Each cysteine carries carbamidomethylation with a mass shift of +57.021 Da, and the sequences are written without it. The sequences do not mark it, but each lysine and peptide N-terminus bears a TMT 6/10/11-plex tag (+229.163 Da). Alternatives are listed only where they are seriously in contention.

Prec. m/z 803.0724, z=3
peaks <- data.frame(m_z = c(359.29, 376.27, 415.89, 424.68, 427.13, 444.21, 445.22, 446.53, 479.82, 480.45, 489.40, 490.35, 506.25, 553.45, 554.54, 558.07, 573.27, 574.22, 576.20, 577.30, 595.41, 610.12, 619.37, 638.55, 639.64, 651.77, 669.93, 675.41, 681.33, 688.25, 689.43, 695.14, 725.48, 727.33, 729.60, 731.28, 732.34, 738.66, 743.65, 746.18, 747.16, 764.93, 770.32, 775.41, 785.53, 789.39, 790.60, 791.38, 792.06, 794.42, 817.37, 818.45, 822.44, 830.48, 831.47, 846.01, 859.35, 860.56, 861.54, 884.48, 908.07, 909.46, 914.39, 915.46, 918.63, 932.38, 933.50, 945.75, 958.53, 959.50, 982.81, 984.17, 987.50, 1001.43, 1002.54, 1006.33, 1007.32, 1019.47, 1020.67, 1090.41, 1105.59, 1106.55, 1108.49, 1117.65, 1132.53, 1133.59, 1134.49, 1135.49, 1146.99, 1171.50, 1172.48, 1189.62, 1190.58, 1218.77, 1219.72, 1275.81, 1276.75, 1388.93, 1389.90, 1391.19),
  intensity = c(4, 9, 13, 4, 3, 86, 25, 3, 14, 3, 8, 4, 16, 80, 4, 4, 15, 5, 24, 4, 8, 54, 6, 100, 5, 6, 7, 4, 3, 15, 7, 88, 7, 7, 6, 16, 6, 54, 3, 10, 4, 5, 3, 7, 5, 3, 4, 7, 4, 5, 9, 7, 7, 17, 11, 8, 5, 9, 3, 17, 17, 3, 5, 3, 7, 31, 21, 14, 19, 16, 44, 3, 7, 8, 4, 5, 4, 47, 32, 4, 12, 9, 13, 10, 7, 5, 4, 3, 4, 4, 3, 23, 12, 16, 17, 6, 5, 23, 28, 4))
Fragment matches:
- b1, 359.29
- b5(2+), 415.89
- y4, 444.21
- y4 isotope, 445.22
- b6(2+), 479.82
- b2, 506.25
- b7(2+), 553.45
- y5, 573.27
- y5 isotope, 574.22
- y11(2+), 595.41
- b8(2+), 610.12
- b9(2+), 638.55
- y6, 688.25
- y6 isotope, 689.43
- b10(2+), 695.14
- y13(2+), 725.48
- b4, 731.28
- b4 isotope, 732.34
- b11(2+), 738.66
- y14(2+), 789.39
- y7, 817.37
- b5, 830.48
- b5 isotope, 831.47
- b13(2+), 860.56
- y8-18, 914.39
- y8, 932.38
- y8 isotope, 933.50
- b6, 958.53
- b15(2+), 982.81
- y9, 1019.47
- y9 isotope, 1020.67
- b7, 1105.59
- b7 isotope, 1106.55
- y10, 1132.53
- y10 isotope, 1133.59
- y11, 1189.62
- y11 isotope, 1190.58
- b8, 1218.77
- b9, 1275.81
- b9 isotope, 1276.75
- b10, 1388.93
Rank 1: EFPQVQFLGISDEDEPTAR (99%)
Monoisotopic mass: 2406.1906 Da
Mass error: +2.0 ppm
Matched intensity: 71%
Bond coverage: 14 of 18
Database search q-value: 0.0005
From protein: Thiol-disulfide oxidoreductase ResA (PAPYR_5178, A0ABQ8UI44)
Protein positions: 59-77
Species: Paratrimastix pyriformis
Specificity: one end was not made by the enzyme
Residues whose order the peaks leave open: P3-Q4, P16-R19

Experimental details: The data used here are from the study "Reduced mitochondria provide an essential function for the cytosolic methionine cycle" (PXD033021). The sample analysed here came from Paratrimastix pyriformis. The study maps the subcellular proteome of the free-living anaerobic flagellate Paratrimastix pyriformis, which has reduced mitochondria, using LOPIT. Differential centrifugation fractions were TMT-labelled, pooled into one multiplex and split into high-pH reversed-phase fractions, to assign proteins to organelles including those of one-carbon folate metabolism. Enzyme: trypsin. MS instrument: Orbitrap Fusion | fragmentation: CID. The fragment scans are low resolution (about ±0.5 m/z).